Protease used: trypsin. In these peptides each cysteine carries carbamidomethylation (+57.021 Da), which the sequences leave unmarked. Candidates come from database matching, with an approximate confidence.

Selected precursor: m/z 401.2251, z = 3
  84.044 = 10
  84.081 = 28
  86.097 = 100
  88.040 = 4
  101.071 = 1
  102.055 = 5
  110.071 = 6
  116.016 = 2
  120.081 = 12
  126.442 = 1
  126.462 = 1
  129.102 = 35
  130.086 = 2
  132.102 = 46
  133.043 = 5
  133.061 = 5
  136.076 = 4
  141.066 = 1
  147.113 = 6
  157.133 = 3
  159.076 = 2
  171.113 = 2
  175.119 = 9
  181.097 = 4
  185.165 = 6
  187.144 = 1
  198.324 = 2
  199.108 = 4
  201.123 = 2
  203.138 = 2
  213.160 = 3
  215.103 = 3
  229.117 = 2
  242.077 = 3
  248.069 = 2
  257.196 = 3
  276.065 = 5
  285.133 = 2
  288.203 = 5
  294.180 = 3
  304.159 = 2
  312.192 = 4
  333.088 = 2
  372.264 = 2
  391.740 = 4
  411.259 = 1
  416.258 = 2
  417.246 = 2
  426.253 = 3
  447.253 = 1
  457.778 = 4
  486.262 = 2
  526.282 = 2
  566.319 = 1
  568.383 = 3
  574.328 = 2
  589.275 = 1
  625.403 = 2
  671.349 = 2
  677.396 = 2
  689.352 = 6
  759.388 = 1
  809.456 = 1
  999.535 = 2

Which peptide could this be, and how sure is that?
1. KKPTIVDCGAL - 95%

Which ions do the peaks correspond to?
84.081 imm(K-NH3); 86.097 imm(L/I); 88.040 imm(D); 129.102 b2(2+); 132.102 y1; 133.043 imm(C(cam)); 171.113 PT-CO internal; 181.097 PT-H2O internal; 185.165 IV-CO internal; 199.108 PT internal; 203.138 y2; 213.160 IV internal; 215.103 VD internal; 248.069 DC-CO internal; 257.196 b2; 276.065 DC internal; 294.180 PTI-H2O internal; 312.192 PTI internal; 333.088 DCG internal; 391.740 b7(2+); 411.259 PTIV internal; 568.383 b5; 999.535 b9

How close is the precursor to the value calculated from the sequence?
Theory gives m/z 401.2252; the error is then -0.1 ppm.

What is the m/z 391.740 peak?
The peak at m/z 391.740 is assigned to b7(2+), which represents the first 7 residues (KKPTIVD), charge 2+.